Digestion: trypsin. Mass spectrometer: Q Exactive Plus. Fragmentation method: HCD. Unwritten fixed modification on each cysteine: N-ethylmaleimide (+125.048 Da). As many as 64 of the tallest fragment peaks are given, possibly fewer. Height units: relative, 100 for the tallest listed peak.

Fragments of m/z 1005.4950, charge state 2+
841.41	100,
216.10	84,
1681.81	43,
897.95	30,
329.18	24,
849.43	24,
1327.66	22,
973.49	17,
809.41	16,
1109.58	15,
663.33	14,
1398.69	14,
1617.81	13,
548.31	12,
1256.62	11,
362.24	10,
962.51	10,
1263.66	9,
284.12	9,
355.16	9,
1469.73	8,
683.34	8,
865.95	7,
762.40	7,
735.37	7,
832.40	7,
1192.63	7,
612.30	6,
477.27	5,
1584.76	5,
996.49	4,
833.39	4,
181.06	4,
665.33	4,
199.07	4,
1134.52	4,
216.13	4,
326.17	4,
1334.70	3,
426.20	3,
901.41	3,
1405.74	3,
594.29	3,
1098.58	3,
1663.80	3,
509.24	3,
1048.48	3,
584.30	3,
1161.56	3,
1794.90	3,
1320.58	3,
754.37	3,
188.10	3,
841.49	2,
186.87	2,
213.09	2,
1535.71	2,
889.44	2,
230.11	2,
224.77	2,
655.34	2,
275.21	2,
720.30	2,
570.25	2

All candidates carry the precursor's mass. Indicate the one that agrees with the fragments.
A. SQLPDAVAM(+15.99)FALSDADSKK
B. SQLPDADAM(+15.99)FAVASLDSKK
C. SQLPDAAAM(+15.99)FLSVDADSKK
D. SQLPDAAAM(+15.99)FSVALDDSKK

C fits best. How many b and y ions does each candidate match? 16 for A, 14 for B, 27 for C and 22 for D.

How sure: 0.99
Peaks accounted for: 841.41 y_16²⁺, 216.10 b_2, 1681.81 y_16, 897.95 y_17²⁺, 329.18 b_3, 849.43 y_8, 1327.66 y_12, 973.49 parent-CH4SO²⁺, 809.41 y_16-CH4SO²⁺, 1109.58 y_10, 663.33 y_6, 1398.69 y_13, 1617.81 y_16-CH4SO, 548.31 y_5, 1256.62 y_11, 362.24 y_3, 962.51 y_9, 1263.66 y_12-CH4SO, 284.12 internal-PDA, 355.16 internal-PDAA, 1469.73 y_14, 683.34 b_7, 865.95 y_17-CH4SO²⁺, 762.40 y_7, 735.37 y_14²⁺, 832.40 y_8-NH3, 1192.63 y_11-CH4SO, 612.30 b_6, 477.27 y_4, 1584.76 y_15, 996.49 parent-H2O²⁺, 665.33 b_7-H2O, 199.07 b_2-NH3, 216.13 internal-SK, 326.17 internal-LPD, 1334.70 y_13-CH4SO, 426.20 internal-PDAAA, 901.41 b_9, 1405.74 y_14-CH4SO, 594.29 b_6-H2O, 1663.80 y_16-H2O, 1048.48 b_10, 584.30 a_6, 1161.56 b_11, 1794.90 y_17, 754.37 b_8, 188.10 a_2, 213.09 internal-PD, 889.44 y_17-NH3²⁺, 655.34 a_7, 275.21 y_2